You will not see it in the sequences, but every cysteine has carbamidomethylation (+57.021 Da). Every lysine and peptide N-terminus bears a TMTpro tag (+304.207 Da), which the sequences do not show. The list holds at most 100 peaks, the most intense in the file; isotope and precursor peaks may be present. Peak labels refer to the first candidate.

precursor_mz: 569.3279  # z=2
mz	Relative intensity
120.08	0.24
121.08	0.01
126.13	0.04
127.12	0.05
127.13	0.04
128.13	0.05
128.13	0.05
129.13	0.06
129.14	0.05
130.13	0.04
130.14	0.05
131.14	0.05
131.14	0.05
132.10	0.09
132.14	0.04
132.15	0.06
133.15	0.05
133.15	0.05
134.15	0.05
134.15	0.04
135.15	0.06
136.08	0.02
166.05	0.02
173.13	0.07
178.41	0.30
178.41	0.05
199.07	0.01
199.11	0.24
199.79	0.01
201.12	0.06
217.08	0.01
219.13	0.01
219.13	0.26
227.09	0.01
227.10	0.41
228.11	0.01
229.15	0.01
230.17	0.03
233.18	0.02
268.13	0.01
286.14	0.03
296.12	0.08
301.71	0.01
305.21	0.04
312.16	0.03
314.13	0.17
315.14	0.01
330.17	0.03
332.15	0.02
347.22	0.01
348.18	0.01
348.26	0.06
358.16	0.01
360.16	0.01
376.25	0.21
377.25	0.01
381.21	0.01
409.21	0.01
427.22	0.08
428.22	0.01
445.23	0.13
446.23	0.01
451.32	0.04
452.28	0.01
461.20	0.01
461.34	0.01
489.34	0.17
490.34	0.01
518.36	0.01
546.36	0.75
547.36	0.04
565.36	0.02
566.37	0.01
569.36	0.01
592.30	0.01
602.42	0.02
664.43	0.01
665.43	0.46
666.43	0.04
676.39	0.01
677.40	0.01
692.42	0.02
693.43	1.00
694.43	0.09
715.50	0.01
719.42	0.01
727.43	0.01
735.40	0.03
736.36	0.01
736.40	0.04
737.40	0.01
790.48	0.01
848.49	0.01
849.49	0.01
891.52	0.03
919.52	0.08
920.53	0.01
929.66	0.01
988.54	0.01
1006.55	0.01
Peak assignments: 120.08 imm(F), 121.08 imm(F) iso1, 126.13 reporter ion, 127.12 reporter ion, 127.13 reporter ion, 128.13 reporter ion, 128.13 reporter ion, 129.13 reporter ion, 129.14 reporter ion, 130.13 reporter ion, 130.14 reporter ion, 131.14 reporter ion, 131.14 reporter ion, 132.14 reporter ion, 132.15 reporter ion, 133.15 reporter ion, 133.15 reporter ion, 134.15 reporter ion, 134.15 reporter ion, 135.15 reporter ion, 199.07 internal ES-H2O, 199.11 internal PE-CO, 201.12 y2-H2O, 217.08 internal ES, 219.13 y2, 227.10 internal PE, 228.11 internal PE iso1, 296.12 internal PES-H2O, 305.21 cleaved tag, 314.13 internal PES, 315.14 internal PES iso1, 330.17 y3-H2O, 348.18 y3, 348.26 a1, 376.25 b1, 377.25 b1 iso1, 427.22 y4-H2O, 428.22 y4-H2O iso1, 445.23 y4, 446.23 y4 iso1, 461.20 internal FPES, 461.34 a2, 489.34 b2, 490.34 b2 iso1, 518.36 a3, 546.36 b3, 547.36 b3 iso1, 592.30 y5, 665.43 a4, 666.43 a4 iso1, 693.43 b4, 694.43 b4 iso1, 790.48 b5, 891.52 a6, 919.52 b6, 920.53 b6 iso1, 988.54 b7-H2O, 1006.55 b7
Best hit: ALGFPESL, confident, 98%
Molecular formula: C47[13C]7H85N9[15N]2O15
Monoisotopic mass: 1136.6402 Da
Precursor error: +0.9 ppm
Bond coverage: 7 of 7
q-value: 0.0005
Taxon: Homo sapiens
Measured neutral mass: 1136.641 Da
Specificity: one end was not made by the enzyme

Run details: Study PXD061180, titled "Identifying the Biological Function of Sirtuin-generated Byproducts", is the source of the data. Biological source: Homo sapiens. The digestion used trypsin. Mass spectrometer: Orbitrap Fusion Lumos. Fragmentation method: HCD.